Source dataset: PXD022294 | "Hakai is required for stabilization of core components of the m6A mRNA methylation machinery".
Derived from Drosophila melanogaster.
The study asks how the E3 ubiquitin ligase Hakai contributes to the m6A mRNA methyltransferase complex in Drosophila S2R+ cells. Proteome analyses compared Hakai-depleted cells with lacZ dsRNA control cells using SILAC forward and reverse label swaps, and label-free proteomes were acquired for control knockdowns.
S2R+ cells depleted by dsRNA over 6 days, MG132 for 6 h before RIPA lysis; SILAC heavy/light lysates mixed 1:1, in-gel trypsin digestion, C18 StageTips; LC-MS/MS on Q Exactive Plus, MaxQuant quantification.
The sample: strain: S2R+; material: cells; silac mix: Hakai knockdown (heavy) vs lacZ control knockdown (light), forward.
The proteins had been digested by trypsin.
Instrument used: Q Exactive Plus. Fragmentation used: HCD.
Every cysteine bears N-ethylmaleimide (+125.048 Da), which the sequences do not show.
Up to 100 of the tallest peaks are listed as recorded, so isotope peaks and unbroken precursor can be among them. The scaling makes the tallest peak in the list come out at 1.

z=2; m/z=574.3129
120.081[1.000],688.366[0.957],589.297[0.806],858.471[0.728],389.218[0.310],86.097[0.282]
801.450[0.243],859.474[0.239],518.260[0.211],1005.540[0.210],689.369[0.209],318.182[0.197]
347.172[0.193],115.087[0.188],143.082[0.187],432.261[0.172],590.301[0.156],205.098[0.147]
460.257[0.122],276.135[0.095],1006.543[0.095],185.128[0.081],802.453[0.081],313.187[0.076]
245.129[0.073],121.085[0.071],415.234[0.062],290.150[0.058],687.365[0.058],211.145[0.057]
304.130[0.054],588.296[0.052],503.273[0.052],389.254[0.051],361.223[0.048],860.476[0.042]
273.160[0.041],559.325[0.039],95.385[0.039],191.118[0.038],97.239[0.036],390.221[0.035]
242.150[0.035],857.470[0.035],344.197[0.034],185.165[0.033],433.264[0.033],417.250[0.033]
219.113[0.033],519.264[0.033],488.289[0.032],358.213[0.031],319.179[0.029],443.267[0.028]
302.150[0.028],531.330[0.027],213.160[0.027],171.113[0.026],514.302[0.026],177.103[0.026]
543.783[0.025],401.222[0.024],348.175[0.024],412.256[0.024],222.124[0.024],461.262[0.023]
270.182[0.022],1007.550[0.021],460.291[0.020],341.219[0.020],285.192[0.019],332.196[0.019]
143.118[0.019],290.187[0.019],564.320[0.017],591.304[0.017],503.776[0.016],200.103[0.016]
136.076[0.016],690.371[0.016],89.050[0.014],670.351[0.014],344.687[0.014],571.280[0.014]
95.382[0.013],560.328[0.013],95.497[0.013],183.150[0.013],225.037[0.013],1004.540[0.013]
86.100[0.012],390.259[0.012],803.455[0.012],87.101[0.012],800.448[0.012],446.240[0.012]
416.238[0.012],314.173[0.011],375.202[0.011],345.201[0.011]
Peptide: AAFGLVAEGFR[Label:13C(6)15N(4)] (confident)
Mods: a heavy SILAC label on R11; Formula: C47[13C]6H80N10[15N]4O14; Share of listed intensity explained: 86%; Bond coverage: 9 of 10; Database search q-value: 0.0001; Residues whose order the peaks leave open: none
Interpreted peaks: immonium L/I (86.10) | immonium L/I iso1 (87.10) | a2 (115.09) | immonium F (120.08) | immonium F iso1 (121.09) | b2 (143.08) | int GL-28 (143.12) | int GL (171.11) | int FG-28 (177.10) | y1 (185.13) | int LV-28 (185.17) | int AF-28 (191.12) | int FG (205.10) | int LV (213.16) | int AF (219.11) | int GLV (270.18) | int AFG (276.14) | b3 (290.15) | int FGL (318.18) | a4 (319.18) | y2 (332.20) | int GLVA (341.22) | y6(2+) (344.69) | b4 (347.17) | b4 iso1 (348.18) | y3 (389.22) | y3 iso1 (390.22) | int FGLV (417.25) | a5 (432.26) | a5 iso1 (433.26) | b5 (460.26) | b5 iso1 (461.26) | y9(2+) (503.27) | y9(2+) iso1 (503.78) | y4 (518.26) | y4 iso1 (519.26) | a6 (531.33) | b6 (559.33) | b6 iso1 (560.33) | y5 (589.30) | y5 iso1 (590.30) | y5 iso2 (591.30) | y6-18 (670.35) | y6 (688.37) | y6 iso1 (689.37) | y6 iso2 (690.37) | y7 (801.45) | y7 iso1 (802.45) | y7 iso2 (803.46) | y8 (858.47) | y8 iso1 (859.47) | y8 iso2 (860.48) | y9 (1005.54) | y9 iso1 (1006.54) | y9 iso2 (1007.55)